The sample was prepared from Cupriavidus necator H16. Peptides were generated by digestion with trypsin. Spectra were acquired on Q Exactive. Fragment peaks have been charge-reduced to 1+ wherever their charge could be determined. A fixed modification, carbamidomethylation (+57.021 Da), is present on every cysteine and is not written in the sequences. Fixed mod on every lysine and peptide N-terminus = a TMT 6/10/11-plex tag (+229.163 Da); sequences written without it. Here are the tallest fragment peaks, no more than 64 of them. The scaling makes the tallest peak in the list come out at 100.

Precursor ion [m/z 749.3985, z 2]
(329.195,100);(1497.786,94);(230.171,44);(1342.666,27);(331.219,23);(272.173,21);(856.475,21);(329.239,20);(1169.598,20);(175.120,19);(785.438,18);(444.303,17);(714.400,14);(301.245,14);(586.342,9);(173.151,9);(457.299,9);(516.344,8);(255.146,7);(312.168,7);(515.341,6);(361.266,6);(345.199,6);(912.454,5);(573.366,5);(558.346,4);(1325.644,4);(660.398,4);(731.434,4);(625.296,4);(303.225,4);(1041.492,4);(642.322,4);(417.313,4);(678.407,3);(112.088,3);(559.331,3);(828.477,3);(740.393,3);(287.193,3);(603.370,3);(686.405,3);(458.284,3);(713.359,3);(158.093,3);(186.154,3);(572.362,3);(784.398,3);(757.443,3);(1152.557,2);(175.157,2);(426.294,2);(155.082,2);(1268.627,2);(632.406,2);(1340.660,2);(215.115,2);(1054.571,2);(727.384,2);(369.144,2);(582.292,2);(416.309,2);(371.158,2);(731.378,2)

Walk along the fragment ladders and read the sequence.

The precursor at m/z 749.3985 with charge 2+ has a neutral mass of 1496.782 Da.

The y series is read from the C-terminus and starts from water plus a proton (19.018):
y1 175.120: +156.102 = R
y2 272.173: +97.053 = P
y3 329.195: +57.022 = G
y? 642.322: +313.127 = an unread stretch
y? 713.359: +71.037 = A
y? 784.398: +71.039 = A
y? 912.454: +128.056 = Q
y? 1041.492: +129.038 = E
Last y -> MH+ (whole peptide): 456.30 = tentatively A + R, or L/I + N, or Q + V, after taking off the terminal +229.16, order unknown

Beginning at a proton (1.007), read the b ions from the N-terminus:
b1 329.239: +328.232 = V with the terminal +229.16
b2 457.299: +128.060 = Q
b3 586.342: +129.043 = E
b4 714.400: +128.058 = Q
b5 785.438: +71.038 = A
b6 856.475: +71.037 = A
b8 1054.571: +198.096 = tentatively P + T, order unknown
b9 1169.598: +115.027 = D
Difference between MH+ less water and the last b ion: 310.18 = an unread stretch

Reading, N- to C-terminus: VQEQAA[198.096]DGPR (unresolved stretches are given as masses).

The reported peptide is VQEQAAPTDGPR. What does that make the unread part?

198.096 = PT (calculated 198.100)
Its calculated mass is 1496.779 Da, and the precursor gives 1496.782.

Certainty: 99%
Marked peaks: 112.088 -> immonium R-NH3, 155.082 -> int GP, 158.093 -> y1-NH3, 175.120 -> y1, 230.171 -> tag ion, 255.146 -> y2-NH3, 272.173 -> y2, 301.245 -> a1, 312.168 -> y3-NH3, 329.195 -> y3, 329.239 -> b1, 371.158 -> int PTDG, 457.299 -> b2, 558.346 -> a3, 586.342 -> b3, 625.296 -> y6-NH3, 642.322 -> y6, 686.405 -> a4, 713.359 -> y7, 714.400 -> b4, 740.393 -> parent-H2O^2+, 757.443 -> a5, 784.398 -> y8, 785.438 -> b5, 828.477 -> a6, 856.475 -> b6, 912.454 -> y9, 1041.492 -> y10, 1054.571 -> b8, 1169.598 -> b9, 1497.786 -> parent